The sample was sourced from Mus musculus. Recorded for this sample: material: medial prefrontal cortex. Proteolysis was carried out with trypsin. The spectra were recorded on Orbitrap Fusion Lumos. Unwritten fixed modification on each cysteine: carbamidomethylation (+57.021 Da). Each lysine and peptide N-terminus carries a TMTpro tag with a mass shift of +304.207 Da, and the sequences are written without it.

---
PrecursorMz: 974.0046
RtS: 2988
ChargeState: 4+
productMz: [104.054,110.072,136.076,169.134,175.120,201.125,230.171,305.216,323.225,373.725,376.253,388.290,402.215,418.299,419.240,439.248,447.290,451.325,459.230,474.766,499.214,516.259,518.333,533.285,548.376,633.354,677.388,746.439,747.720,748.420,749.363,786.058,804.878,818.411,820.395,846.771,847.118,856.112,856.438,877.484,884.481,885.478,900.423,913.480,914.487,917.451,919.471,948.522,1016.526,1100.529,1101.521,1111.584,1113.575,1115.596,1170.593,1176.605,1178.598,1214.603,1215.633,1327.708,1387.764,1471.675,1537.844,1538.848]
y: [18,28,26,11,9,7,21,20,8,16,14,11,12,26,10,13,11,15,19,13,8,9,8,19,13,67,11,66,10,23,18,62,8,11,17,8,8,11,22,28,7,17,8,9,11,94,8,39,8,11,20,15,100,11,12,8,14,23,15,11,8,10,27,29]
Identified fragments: y1+ +R (175.120), y3+ +PF (419.240), y4+ +N (533.285), y6+ +SE (749.363), y7+ +A (820.395), y8+ +P (917.451), y8++ (459.230), y9+ +V (1016.526), y10+ +P (1113.575), y11+ +T (1214.603), y12+ +L (1327.708), y14+ +PL (1537.844), b1+ +A (376.253), b2+ +A (447.290), b3+ +A (518.333), b4+ +D (633.354), b5+ +L (746.439), b6+ +M (877.484), b7+ +A (948.522), b8+ +Y (1111.584), b11+ +CEA (1471.675), b12++ +H (804.878), b15+++ +AKE (747.720), b16++ +D (1178.598), b16+++ (786.058), b17+++ +P (818.411), b18+++ +L (856.112), y3-NH3+ (402.215), y4-NH3+ (516.259), y8-NH3+ (900.423), PASEN internal (499.214), AKED internal (748.420), M immonium (104.054), H immonium (110.072), Y immonium (136.076), intact tag (305.216), y14+ isotope (1538.848)
Call: AAADLMAYCEAHAKEDPLLTPVPASENPFR
Confidence in the match: secure
PTMs: only the fixed ones | Calculated monoisotopic mass: 3891.9785 Da | Mass error: +2.8 ppm | Bond coverage: 23 of 29 | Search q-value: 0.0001 | Precursor neutral mass: 3891.989 Da | Stretches of unproven order: C9-A11, A13-E15, S25-E26, P28-F29